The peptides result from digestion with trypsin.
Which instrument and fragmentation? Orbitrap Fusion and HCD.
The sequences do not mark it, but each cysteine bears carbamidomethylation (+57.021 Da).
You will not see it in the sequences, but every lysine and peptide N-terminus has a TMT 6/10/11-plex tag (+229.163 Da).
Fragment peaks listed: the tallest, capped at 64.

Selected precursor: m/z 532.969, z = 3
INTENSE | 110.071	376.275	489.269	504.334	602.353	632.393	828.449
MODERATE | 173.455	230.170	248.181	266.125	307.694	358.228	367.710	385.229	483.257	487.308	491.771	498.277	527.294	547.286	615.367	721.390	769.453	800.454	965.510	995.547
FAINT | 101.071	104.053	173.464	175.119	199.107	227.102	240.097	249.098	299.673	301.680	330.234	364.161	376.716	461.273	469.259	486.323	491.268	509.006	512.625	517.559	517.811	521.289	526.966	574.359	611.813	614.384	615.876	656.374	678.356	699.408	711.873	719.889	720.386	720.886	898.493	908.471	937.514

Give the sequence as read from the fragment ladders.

A precursor at m/z 532.969 with charge 3+ means a neutral mass of 1595.885 Da.

y ladder, starting at 19.018 for water plus a proton, read from the C-terminus:
y1 376.275: +357.257 = K(+229.16)
y2 504.334: +128.059 = Q
y3 632.393: +128.059 = Q
y4 769.453: +137.060 = H
y5 898.493: +129.040 = E
y6 995.547: +97.054 = P
From the last y ion to the intact peptide (MH+): 601.35 = a stretch that the mass alone does not identify

Starting from a proton (1.007), the b series reads from the N-terminus:
b1 358.228: +357.221 = Q with the terminal +229.16
b2 489.269: +131.041 = M
b3 602.353: +113.084 = L/I
b4 699.408: +97.055 = P
b5 828.449: +129.041 = E
b6 965.510: +137.061 = H
From the end of the b ladder to the whole peptide (MH+, less water): 613.37 = a stretch that the mass alone does not identify

With a calculated mass of 1595.886 Da, QMLPEHQQK is the matched peptide. The masses do not tell L from I, so that choice is not read from the ladders.

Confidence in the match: high
Fragment matches:
101.071 imm. Q
104.053 imm. M
110.071 imm. H
199.107 internal-PE-28
227.102 internal-PE
230.170 cleaved tag
266.125 internal-HQ
330.234 a1
358.228 b1
364.161 internal-PEH
376.275 y1
376.716 y4-17^2+
385.229 y4^2+
461.273 a2
483.257 b6^2+
486.323 y2-18
487.308 y2-17
489.269 b2
498.277 y6^2+
504.334 y2
526.966 precursor-18^3+
527.294 precursor-17^3+
547.286 b7^2+
574.359 a3
602.353 b3
614.384 y3-18
615.367 y3-17
632.393 y3
699.408 b4
769.453 y4
800.454 a5
828.449 b5
898.493 y5
937.514 a6
965.510 b6
995.547 y6